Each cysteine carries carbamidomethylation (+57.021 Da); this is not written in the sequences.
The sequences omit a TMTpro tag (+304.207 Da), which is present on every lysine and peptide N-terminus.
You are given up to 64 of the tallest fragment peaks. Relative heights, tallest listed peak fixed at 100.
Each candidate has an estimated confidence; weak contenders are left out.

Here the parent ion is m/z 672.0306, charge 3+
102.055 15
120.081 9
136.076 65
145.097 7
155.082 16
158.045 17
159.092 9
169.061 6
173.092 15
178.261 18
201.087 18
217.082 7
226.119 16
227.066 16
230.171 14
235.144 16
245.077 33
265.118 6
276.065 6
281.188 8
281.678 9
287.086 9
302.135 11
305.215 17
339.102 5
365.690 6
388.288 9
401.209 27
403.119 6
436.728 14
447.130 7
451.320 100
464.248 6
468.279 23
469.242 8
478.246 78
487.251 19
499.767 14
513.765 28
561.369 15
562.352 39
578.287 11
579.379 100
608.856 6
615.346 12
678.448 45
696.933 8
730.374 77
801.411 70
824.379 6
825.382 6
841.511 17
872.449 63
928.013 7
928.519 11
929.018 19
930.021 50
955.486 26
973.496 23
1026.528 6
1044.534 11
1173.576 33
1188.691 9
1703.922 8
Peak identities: y(1) +K at 451.320 | y(2) +Q at 579.379 | y(3) +V at 678.448 | y(4) +Y at 841.511 | b(1) +Y at 468.279 | b(2) +F at 615.346 | b(3) +D at 730.374 | b(4) +A at 801.411 | b(5) +A at 872.449 | b(6) +T at 973.496 | b(7) +A at 1044.534 | b(8) +E at 1173.576 | y(2)-H2O at 561.369 | y(2)-NH3 at 562.352 | y(2)-NH3 2+ at 281.678 | b(6)-H2O at 955.486 | b(7)-H2O at 1026.528 | internal AT-CO at 145.097 | internal AT-H2O at 155.082 | internal AT at 173.092 | internal AE at 201.087 | internal TAE at 302.135 | imm(E) at 102.055 | imm(F) at 120.081 | imm(Y) at 136.076 | intact tag at 305.215
ID: YFDAATAEYVQK, probability 0.99
Formula: C81[13C]14H142N16[15N]4O27
Calculated mass: 2013.0704 Da
Precursor mass error: -0.2 ppm
From protein: Fructose-1,6-bisphosphatase isozyme 2 (Fbp2, P70695)
Protein positions: 219-230
Measured neutral mass: 2013.070 Da
Residues whose order the peaks leave open: none

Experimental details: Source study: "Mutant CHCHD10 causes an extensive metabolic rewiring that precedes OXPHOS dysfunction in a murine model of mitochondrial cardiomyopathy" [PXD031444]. Sample source (organism): Mus musculus. The sample: material: heart. Digestion was done with trypsin. Setup: Orbitrap Fusion Lumos, HCD.